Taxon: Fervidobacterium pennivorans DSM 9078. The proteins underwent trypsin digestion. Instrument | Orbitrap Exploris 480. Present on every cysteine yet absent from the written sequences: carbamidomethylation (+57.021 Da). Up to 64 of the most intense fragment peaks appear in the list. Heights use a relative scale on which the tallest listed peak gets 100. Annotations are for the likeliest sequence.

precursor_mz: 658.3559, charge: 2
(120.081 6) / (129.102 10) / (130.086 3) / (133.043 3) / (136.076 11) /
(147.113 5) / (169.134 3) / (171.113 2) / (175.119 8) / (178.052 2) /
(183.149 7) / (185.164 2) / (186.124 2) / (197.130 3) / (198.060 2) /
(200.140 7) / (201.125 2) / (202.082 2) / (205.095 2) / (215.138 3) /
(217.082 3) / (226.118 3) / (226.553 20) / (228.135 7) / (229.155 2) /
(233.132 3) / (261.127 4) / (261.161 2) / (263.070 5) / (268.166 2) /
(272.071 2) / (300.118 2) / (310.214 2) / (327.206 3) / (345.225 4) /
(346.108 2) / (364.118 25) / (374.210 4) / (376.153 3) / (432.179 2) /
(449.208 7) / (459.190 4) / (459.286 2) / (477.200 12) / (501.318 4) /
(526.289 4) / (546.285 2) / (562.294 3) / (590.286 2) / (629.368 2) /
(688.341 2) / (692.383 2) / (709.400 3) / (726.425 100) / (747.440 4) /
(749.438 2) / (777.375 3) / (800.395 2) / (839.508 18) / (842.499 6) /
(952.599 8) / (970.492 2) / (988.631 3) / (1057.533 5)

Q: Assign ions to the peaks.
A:
175.119,y1 +R
345.225,y3 +GL
501.318,y5 +GV
629.368,y6 +Q
726.425,y7 +P
839.508,y8 +L
952.599,y9 +L
217.082,b2 +TD
364.118,b3 +M[Oxidation]
477.200,b4 +L
590.286,b5 +L
709.400,y7-NH3
300.118,b3-CH4SO
346.108,b3-H2O
459.190,b4-H2O
526.289,b5-CH4SO
449.208,a4
171.113,internal GL
226.118,internal PQ
233.132,internal M[Oxidation]L-CO
261.127,internal M[Oxidation]L
263.070,internal DM[Oxidation]
374.210,internal M[Oxidation]LL
376.153,internal DM[Oxidation]L

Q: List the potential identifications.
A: TDM[Oxidation]LLPQGVGLR (very high, 99%)